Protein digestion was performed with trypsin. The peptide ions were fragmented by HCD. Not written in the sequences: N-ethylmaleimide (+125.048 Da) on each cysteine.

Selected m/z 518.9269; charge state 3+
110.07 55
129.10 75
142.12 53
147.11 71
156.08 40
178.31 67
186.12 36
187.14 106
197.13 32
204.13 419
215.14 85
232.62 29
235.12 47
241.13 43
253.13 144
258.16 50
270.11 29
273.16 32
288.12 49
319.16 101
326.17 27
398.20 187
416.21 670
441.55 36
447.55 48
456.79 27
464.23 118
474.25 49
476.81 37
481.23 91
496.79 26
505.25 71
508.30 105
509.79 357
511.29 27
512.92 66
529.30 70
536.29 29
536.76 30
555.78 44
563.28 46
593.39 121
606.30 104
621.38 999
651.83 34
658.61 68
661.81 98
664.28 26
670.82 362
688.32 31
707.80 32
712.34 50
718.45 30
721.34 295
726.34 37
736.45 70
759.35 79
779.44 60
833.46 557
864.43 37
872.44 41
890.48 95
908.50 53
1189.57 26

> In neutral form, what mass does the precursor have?
Mass (neutral) 1553.759 Da, computed as (m/z − 1.00728) × 3.

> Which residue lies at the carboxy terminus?
H, that is, histidine.

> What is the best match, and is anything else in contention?
- LTETTHIASHPNPH | high

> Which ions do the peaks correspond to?
mz,ion
110.07,imm. H
156.08,y1
187.14,a2
197.13,b2-18
215.14,b2
232.62,y4^2
235.12,y2-18
253.13,y2
326.17,b3-18
447.55,y12^3
464.23,y4
481.23,y13^3
505.25,y9^2
512.92,prec-18^3
555.78,y10^2
606.30,y11^2
651.83,b12^2
661.81,y12-18^2
670.82,y12^2
688.32,y6
712.34,y13-18^2
721.34,y13^2
759.35,y7
872.44,y8